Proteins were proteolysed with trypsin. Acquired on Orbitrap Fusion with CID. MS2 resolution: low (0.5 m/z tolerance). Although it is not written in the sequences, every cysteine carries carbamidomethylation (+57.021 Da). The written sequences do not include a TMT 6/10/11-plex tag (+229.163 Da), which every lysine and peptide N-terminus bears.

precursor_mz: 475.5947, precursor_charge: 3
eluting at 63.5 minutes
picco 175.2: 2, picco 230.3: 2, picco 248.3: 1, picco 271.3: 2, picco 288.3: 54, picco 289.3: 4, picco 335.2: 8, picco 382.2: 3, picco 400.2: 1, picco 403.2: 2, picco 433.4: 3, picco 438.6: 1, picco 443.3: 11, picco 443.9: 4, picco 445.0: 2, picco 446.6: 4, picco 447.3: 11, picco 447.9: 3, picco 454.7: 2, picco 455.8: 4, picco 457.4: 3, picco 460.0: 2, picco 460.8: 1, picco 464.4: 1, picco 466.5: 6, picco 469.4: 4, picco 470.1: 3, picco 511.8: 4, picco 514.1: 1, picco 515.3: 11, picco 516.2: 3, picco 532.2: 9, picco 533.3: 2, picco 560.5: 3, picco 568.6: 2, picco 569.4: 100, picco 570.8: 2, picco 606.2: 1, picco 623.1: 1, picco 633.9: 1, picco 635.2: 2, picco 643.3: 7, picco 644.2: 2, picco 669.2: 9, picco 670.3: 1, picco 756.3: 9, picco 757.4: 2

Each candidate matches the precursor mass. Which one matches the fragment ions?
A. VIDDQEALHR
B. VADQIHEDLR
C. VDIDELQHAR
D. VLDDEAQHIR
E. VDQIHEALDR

B
The b and y ion matches total 2 for A, 14 for B, 2 for C, 3 for D and 5 for E.

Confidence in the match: firm
Peak identities: 288.3 y_2, 335.2 y_5²⁺, 382.2 b_2-H2O, 447.3 b_6²⁺, 455.8 y_7²⁺, 511.8 b_7²⁺, 515.3 b_3, 516.2 b_3 M+1, 532.2 y_4, 533.3 y_4 M+1, 569.4 b_8²⁺, 643.3 b_4, 644.2 b_4 M+1, 669.2 y_5, 670.3 y_5 M+1, 756.3 b_5, 757.4 b_5 M+1